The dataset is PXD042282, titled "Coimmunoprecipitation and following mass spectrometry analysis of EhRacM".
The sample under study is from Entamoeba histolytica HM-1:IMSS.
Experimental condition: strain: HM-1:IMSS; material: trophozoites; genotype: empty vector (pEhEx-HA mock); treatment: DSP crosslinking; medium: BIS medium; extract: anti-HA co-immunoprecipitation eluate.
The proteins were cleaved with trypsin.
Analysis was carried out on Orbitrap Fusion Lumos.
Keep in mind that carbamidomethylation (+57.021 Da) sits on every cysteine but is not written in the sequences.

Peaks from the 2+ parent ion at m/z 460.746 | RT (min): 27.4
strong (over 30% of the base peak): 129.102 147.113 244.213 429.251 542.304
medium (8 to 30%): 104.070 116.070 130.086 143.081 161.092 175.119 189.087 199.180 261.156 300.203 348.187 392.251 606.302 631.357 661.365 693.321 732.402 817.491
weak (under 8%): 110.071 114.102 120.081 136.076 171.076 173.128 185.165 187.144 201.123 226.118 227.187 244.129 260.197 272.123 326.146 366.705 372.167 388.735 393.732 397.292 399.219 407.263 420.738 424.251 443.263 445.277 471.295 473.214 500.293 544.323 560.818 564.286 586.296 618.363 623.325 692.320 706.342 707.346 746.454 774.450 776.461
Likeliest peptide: STTSHFLK (99%)
Chemical formula: C41H65N11O13
Theoretical neutral mass: 919.4763 Da
Intensity explained: 24%
Cleavages seen: 6 of 7
From protein: Xaa-Pro dipeptidase (EHI_010070, C4M0S1)
Residues: 15-22
Organism: Entamoeba histolytica
Residues whose order the peaks leave open: S1-T2
Ions assigned:
147.113,y1
129.102,y1-H2O
130.086,y1-NH3
732.402,y6
161.092,a2
189.087,b2
631.357,y5
120.081,imm(F)
171.076,b2-H2O
407.263,y3
366.705,y6 2+
544.323,y4
110.071,imm(H)
260.197,y2
272.123,b3-H2O